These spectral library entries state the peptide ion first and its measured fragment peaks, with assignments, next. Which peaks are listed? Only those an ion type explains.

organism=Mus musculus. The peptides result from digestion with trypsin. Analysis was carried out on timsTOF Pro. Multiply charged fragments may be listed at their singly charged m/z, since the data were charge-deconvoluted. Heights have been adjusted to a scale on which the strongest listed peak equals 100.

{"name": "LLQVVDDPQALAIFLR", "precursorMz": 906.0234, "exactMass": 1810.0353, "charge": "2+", "msms": [[355.232, 93, "b3"], [435.272, 21, "y3"], [454.301, 29, "b4"], [553.368, 33, "b5"], [619.389, 29, "y5"], [732.475, 38, "y6"], [803.509, 25, "y7"], [1028.624, 100, "y9"], [1357.741, 28, "y12"], [1566.873, 46, "y14-H2O"]]}
Chance of being right: 0.99

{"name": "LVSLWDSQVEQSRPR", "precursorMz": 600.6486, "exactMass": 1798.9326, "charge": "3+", "msms": [[272.170, 2, "y2"], [498.275, 2, "y4-NH3"], [592.287, 2, "y10-H2O^2"], [643.367, 2, "y5"], [755.373, 4, "y6-NH3"], [1086.561, 14, "y9"], [1201.587, 10, "y10"], [1370.639, 3, "y11-NH3"], [1387.669, 34, "y11"], [1500.746, 9, "y12"], [1587.791, 100, "y13"], [1686.861, 18, "y14"]]}
Chance of being right: 0.99

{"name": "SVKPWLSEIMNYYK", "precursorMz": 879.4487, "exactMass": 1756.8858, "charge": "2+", "msms": [[310.173, 29, "y2"], [464.240, 15, "b8^2"], [473.237, 29, "y3"], [516.240, 10, "internal WLSE"], [711.420, 17, "b6"], [718.318, 39, "y5"], [722.342, 23, "y11^2"], [724.880, 15, "b12^2"], [831.393, 21, "y6"], [1047.481, 17, "y8"], [1160.585, 16, "y9"], [1443.695, 11, "y11"], [1571.783, 98, "y12"], [1757.895, 100, "parent"]]}
Chance of being right: 0.99